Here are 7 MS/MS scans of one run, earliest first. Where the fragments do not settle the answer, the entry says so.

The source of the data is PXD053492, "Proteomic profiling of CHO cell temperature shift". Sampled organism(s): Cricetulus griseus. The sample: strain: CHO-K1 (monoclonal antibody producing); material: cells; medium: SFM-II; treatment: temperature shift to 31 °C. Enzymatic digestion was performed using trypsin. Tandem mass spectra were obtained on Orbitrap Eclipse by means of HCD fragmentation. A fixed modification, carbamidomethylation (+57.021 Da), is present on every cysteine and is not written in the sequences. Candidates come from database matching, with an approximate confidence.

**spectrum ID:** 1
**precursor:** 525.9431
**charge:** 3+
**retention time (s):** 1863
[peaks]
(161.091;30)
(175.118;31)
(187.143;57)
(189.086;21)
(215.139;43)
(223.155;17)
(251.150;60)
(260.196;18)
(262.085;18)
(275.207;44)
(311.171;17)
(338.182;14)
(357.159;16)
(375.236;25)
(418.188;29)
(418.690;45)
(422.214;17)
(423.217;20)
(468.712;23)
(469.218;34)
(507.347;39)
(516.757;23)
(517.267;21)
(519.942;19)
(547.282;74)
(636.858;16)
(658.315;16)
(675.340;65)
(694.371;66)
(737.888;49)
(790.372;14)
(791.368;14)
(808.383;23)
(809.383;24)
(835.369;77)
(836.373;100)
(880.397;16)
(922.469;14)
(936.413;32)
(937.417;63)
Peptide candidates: {"TSDLEKEKEQLQK": "90%"}
What each peak is: y11^2 694.37 | y12^2 737.89 | a2 161.09 | b2 189.09 | precursor-H2O^3 519.94 | y10^2 636.86

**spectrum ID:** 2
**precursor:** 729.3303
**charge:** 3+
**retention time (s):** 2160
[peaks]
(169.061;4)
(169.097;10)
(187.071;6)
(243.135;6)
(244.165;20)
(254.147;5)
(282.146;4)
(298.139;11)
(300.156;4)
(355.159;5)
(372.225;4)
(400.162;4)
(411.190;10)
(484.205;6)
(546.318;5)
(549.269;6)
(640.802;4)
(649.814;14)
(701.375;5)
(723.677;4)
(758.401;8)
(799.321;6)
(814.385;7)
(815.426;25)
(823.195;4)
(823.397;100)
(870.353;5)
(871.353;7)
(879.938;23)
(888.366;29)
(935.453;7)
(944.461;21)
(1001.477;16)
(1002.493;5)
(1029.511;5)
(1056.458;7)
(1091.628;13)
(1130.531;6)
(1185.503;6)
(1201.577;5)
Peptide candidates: {"KDENENSAPAEGEGGSELQPK": "99%"}
What each peak is: b8 888.37 | y8 815.43 | y9 944.46 | y2 244.17 | y10 1001.48 | y13^2 649.81 | int. PAE 298.14 | int. AP 169.10 | y7 758.40 | b10 1056.46 | b8-NH3 871.35 | int. EL 243.14 | b9-H2O^2 484.21 | b11 1185.50 | int. EG 187.07 | b7-H2O 799.32 | y11 1130.53 | y6 701.38 | y12 1201.58 | b8-H2O 870.35 | b3-H2O 355.16 | y3 372.23 | b7-H2O^2 400.16 | y13-H2O^2 640.80 | int. EG-H2O 169.06

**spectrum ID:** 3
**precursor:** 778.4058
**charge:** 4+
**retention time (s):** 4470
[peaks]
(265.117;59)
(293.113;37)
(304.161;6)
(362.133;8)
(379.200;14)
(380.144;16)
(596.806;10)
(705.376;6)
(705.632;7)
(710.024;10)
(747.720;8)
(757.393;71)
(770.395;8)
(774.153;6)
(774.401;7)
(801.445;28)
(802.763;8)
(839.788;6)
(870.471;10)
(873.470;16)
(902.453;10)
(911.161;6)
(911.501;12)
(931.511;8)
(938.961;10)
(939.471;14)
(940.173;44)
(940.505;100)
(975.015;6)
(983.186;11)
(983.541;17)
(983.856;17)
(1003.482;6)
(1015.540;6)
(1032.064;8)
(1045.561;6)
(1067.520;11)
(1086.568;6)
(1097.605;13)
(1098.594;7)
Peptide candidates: {"VADKYLSGLVDNSLEHRETIGTSLDIHK": "60%"}
What each peak is: b17-H2O^2 940.51 | y9 983.54 | b19^3 710.02 | y8 870.47 | b20^3 747.72 | precursor-NH3^4+i 774.40 | precursor-NH3^4 774.15

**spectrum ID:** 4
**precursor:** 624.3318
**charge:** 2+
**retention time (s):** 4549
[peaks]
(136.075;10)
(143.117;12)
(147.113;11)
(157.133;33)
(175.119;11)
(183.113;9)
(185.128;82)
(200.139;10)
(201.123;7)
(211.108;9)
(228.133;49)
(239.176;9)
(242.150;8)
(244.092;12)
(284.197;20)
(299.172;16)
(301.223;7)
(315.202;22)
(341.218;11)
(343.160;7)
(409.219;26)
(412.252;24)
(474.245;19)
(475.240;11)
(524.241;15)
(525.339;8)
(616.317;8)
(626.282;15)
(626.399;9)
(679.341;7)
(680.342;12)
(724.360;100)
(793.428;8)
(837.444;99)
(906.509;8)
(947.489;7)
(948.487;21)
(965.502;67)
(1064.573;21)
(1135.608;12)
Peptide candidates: {"ENVLIAEGAGFK": "60%", "NEPLTFAWLR as its M+1 isotope": "15%"}
What each peak is for the first candidate: b2 244.09 | y1 147.11 | b3 343.16 | y7 679.34
Probable second peptide in the scan: IAVQIVTDAYR, charge 2, m/z 624.85; its peaks: y1 175.12 | b2 185.13 | b3 284.20 | y3 409.22 | b5 525.34 | y6 724.36 | y7 837.44 | y8 965.50 | y9 1064.57 | y10 1135.61

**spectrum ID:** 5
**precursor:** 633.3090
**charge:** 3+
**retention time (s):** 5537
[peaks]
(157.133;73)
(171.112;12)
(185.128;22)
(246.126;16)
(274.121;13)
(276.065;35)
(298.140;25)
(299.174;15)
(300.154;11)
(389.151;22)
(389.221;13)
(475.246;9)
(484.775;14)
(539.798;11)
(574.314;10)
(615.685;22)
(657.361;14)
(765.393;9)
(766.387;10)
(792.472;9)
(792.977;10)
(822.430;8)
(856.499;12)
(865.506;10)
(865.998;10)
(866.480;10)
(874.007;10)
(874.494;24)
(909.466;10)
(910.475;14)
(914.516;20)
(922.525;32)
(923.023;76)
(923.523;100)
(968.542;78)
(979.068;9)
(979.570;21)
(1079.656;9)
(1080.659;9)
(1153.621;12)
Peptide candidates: {"EFLAEGQDVSTFVAEQK": "90%"}
What each peak is: y8 909.47 | y5 574.31 | y4 475.25 | y7 822.43

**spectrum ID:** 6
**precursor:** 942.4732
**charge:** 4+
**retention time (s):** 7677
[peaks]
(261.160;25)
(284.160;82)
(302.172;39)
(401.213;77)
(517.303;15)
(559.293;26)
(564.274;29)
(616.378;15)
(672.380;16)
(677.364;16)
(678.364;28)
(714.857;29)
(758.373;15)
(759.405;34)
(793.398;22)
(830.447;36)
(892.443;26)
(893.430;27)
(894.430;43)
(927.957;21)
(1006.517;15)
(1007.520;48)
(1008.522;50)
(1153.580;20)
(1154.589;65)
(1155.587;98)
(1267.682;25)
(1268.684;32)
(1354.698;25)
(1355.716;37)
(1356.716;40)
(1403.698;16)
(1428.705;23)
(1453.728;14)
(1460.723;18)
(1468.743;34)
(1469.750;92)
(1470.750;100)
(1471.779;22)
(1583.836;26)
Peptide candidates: {"SEAWADNRLPLTDAELALIATSPEGSDLASLQQQR": "60%"}
What each peak is: y7 830.45 | y6 759.41 | y13^2 714.86 | y17-NH3^2 892.44 | y4 559.29 | y13 1428.71 | b28-NH3^2 1460.72 | y5 672.38 | y14^2 758.37
Probable second peptide in the scan: STLINSLFLTDLYPER, charge 2, m/z 941.49; its peaks: b3 302.17 | y3 401.21 | y4 564.27 | y5 677.36 | y7 893.43 | y8 1006.52 | y9 1153.58

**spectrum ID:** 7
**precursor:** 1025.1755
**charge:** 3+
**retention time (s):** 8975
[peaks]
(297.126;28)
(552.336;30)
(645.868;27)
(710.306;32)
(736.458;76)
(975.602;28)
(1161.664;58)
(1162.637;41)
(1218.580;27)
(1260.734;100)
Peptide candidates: {"LPIIDLAPVDIGNTDQEFGIEIGPVCFM": "60%"}
What each peak is: b7 736.46 | y6 710.31 | b5 552.34 | y2 297.13